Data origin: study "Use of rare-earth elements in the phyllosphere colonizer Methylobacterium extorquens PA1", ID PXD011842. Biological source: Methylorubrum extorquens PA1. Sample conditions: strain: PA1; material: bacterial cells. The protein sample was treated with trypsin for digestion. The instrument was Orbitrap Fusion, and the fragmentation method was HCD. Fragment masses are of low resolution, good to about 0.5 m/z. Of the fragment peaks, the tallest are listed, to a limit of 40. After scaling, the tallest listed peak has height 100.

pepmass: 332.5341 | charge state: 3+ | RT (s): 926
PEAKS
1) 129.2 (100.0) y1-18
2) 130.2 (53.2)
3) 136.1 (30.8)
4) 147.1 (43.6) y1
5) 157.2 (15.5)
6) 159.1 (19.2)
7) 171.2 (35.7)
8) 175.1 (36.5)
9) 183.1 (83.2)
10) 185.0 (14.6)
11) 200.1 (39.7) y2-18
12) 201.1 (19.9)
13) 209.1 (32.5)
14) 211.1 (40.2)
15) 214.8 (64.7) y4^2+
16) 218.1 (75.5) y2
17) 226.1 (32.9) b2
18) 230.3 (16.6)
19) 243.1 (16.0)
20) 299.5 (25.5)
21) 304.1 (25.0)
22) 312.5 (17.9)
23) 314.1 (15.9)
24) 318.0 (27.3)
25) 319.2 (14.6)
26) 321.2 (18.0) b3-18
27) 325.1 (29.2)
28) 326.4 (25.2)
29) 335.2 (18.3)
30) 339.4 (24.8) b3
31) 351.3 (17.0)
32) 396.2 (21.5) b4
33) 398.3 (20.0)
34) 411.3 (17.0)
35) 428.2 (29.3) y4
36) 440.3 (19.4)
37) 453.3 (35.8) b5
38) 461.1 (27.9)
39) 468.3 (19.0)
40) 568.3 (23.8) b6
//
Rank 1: KPIGGDPIAK
Match probability: 0.99
Molecular formula: C45H78N12O13; Precursor error: -0.7 ppm; Bonds covered: 7 of 9; Residues whose order the peaks leave open: K1-P2, P7-I8